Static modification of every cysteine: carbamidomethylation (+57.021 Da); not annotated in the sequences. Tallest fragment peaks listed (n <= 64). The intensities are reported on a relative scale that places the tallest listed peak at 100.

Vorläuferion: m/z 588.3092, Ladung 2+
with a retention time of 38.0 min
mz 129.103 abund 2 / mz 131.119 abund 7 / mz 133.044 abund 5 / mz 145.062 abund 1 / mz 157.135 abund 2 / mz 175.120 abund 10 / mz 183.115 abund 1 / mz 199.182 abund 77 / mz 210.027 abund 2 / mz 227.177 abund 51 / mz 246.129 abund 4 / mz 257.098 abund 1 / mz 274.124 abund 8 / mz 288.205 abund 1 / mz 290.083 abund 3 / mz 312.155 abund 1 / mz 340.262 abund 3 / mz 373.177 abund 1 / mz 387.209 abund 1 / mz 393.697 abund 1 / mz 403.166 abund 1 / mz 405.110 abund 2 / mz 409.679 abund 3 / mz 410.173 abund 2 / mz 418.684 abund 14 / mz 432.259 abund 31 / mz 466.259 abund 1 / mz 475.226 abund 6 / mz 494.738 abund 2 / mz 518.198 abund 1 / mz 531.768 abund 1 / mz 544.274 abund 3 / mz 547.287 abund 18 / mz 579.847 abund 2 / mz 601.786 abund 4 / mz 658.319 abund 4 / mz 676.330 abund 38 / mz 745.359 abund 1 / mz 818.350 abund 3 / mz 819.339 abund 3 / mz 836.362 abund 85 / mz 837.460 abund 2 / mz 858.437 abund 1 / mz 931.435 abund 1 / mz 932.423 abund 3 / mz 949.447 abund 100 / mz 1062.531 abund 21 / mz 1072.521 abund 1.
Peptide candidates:
#1 ILLCEDGSLR (prob. 99%)
Modifications: only the fixed ones
Monoisotopic mass: 1174.6016 Da
Mass error: +1.9 ppm
Explained intensity: 93%
Cleavage: one end was not made by the enzyme
Ion assignments:
* 175.120 = y(1)
* 288.205 = y(2)
* 432.259 = y(4)
* 547.287 = y(5)
* 676.330 = y(6)
* 836.362 = y(7)
* 418.684 = y(7)(2+)
* 949.447 = y(8)
* 475.226 = y(8)(2+)
* 1062.531 = y(9)
* 531.768 = y(9)(2+)
* 227.177 = b(2)
* 340.262 = b(3)
* 658.319 = y(6)-H2O
* 818.350 = y(7)-H2O
* 819.339 = y(7)-NH3
* 409.679 = y(7)-H2O(2+)
* 410.173 = y(7)-NH3(2+)
* 931.435 = y(8)-H2O
* 932.423 = y(8)-NH3
* 199.182 = a(2)
* 145.062 = int. GS
* 246.129 = int. LC-CO
* 274.124 = int. LC
* 290.083 = int. CE
* 373.177 = int. DGSL
* 387.209 = int. LLC
* 403.166 = int. LCE
* 405.110 = int. CED
* 518.198 = int. LCED
* 133.044 = Imm-C(cam)

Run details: The biological material was derived from Trichoplusia ni. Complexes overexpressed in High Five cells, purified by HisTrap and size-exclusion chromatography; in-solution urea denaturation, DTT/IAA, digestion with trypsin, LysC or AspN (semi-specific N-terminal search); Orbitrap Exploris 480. Sample conditions: strain: High Five cells; material: purified recombinant human UBR4/KCMF1/CALM1 complex with copurified insect proteins; extract: HisTrap affinity and size-exclusion purification. Protein cleavage by trypsin. Mass spectrometer: Orbitrap Exploris 480. Fragmentation method: HCD.